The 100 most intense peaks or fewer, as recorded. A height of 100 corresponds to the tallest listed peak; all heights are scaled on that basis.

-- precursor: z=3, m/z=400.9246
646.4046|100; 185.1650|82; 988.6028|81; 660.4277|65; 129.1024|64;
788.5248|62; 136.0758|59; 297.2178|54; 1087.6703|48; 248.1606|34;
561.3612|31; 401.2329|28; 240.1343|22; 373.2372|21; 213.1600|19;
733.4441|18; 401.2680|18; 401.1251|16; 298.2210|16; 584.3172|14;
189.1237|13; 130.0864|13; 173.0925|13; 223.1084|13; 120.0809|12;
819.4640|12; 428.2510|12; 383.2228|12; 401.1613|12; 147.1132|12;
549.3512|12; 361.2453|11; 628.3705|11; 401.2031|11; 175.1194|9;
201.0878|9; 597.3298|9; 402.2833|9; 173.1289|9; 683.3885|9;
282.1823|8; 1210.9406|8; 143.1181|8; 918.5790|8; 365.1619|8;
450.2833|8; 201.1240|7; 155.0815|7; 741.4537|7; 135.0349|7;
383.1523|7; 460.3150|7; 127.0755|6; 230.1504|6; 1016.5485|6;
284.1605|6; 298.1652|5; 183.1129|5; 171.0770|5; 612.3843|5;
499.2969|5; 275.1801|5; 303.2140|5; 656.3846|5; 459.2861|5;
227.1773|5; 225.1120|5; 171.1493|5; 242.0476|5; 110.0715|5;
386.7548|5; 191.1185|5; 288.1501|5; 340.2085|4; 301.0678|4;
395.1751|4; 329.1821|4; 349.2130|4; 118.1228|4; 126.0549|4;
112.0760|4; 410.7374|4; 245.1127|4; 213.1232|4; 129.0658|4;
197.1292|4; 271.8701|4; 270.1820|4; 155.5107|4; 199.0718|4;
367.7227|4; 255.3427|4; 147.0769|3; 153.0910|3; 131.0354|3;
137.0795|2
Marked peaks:
mz,ion
147.1132,y1+ +K
248.1606,y2+ +T
361.2453,y3+ +I
460.3150,y4+ +V
561.3612,y5+ +T
660.4277,y6+ +V
788.5248,y7+ +K
459.2861,y8++ +E
988.6028,y9+ +A
1087.6703,y10+ +V
213.1600,b2+ +LV
741.4537,b7+
129.1024,y1-H2O+
130.0864,y1-NH3+
230.1504,y2-H2O+
450.2833,y8-H2O++
185.1650,a2+
329.1821,int AEK
428.2510,int VAEK
Likeliest peptide: LVAEKVTVITK - secure, 99%
Modified residues: none
Chemical formula: C55H101N13O16
Matched intensity: 42%
Backbone bonds with an ion: 10 of 10
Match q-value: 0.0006
Precursor neutral mass: 1199.752 Da

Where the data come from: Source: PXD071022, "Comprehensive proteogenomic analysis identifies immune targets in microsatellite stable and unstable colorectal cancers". Biological source: Homo sapiens. Recorded for this sample: material: primary tumor tissue (colon); clinical group: colorectal adenocarcinoma; extract: HLA class I peptides (W6/32 immunoprecipitation). Was there a digestion step? No, the peptides were measured without protease treatment. MS used: Orbitrap Ascend.